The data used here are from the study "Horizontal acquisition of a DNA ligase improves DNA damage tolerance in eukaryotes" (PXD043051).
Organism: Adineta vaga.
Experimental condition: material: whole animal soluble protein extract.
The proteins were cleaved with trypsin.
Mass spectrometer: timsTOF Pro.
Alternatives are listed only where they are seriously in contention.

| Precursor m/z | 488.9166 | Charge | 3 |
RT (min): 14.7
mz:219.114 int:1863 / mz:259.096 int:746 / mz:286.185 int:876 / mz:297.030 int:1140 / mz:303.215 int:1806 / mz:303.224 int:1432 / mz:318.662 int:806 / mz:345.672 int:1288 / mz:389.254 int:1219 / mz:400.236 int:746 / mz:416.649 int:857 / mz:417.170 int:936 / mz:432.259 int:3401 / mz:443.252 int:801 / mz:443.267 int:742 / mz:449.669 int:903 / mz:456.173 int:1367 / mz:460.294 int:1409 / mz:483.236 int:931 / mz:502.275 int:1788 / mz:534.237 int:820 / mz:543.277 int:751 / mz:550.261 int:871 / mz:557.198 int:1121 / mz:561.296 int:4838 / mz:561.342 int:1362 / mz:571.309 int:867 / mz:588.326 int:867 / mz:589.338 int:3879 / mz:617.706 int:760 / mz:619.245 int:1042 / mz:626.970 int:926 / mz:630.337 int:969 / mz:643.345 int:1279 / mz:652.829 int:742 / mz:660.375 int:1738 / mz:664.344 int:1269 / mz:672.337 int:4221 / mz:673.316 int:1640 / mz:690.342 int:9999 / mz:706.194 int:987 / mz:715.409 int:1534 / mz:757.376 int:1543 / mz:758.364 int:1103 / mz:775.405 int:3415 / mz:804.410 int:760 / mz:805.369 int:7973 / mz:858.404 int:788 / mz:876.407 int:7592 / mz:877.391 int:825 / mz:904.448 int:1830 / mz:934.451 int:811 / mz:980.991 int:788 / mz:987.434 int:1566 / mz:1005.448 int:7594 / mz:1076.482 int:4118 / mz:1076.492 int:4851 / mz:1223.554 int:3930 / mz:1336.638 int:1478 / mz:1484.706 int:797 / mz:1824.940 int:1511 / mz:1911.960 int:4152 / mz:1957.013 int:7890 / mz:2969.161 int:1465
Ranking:
  KLFAEADEEEKR (99%)
Mods: none; Formula: C63H101N17O23; Theoretical neutral mass: 1463.7256 Da; Explained intensity: 64%; Backbone bonds with an ion: 10 of 11; Stretches of unproven order: K11-R12
Ions assigned: int(FA) (219.114), y2-NH3 (286.185), y2 (303.215), y5++ (345.672), b3 (389.254), y3 (432.259), b4-NH3 (443.267), b4 (460.294), p-NH3+++ (483.236), y4 (561.296), a5 (561.342), b5 (589.338), b6-NH3 (643.345), b6 (660.375), y5-H2O (672.337), y5-NH3 (673.316), y5 (690.342), b7-H2O (757.376), b7-NH3 (758.364), b7 (775.405), y6 (805.369), y7-H2O (858.404), y7 (876.407), b8 (904.448), y8-H2O (987.434), y8 (1005.448), y9 (1076.482), y10 (1223.554), y11 (1336.638)